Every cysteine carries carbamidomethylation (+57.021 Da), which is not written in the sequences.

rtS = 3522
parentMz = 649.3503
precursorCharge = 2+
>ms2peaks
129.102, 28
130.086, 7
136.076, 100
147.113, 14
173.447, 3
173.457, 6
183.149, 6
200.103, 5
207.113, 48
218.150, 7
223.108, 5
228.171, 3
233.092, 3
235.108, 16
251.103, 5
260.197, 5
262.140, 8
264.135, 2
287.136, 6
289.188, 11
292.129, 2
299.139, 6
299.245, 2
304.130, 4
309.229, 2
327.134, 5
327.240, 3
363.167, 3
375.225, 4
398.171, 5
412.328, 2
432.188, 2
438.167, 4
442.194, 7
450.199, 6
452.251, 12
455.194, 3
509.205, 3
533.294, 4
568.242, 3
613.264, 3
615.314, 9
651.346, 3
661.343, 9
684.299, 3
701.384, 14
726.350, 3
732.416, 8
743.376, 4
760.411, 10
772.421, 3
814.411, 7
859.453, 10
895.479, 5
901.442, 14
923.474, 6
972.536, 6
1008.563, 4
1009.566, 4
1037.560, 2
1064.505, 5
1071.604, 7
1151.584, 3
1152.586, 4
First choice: IRNYNVYLDK (99%)
PTMs: none | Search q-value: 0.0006 | Observed mass: 1296.686 Da | Stretches of unproven order: I1-N5
Annotation: 129.102 = y1-H2O, 130.086 = y1-NH3, 136.076 = Y immonium, 147.113 = y1, 262.140 = y2, 375.225 = y3, 661.343 = b5, 732.416 = a6, 760.411 = b6, 895.479 = a7, 923.474 = b7, 1151.584 = b9, 1152.586 = b9+i
Likely interfering peptide: AYYSAQYYAAK, charge 2, m/z 649.81; its peaks: 218.150 = y2, 235.108 = b2, 289.188 = y3, 398.171 = b3, 452.251 = y4, 615.314 = y5, 684.299 = b6, 743.376 = y6, 814.411 = y7, 901.442 = y8, 1064.505 = y9

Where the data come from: The sample was obtained from Fusobacterium nucleatum subsp. nucleatum ATCC 23726. Sample conditions: strain: ATCC 23726; material: cells; genome: NZ_CP028109.1. Peptides were generated by digestion with trypsin. Setup: Orbitrap Fusion, HCD.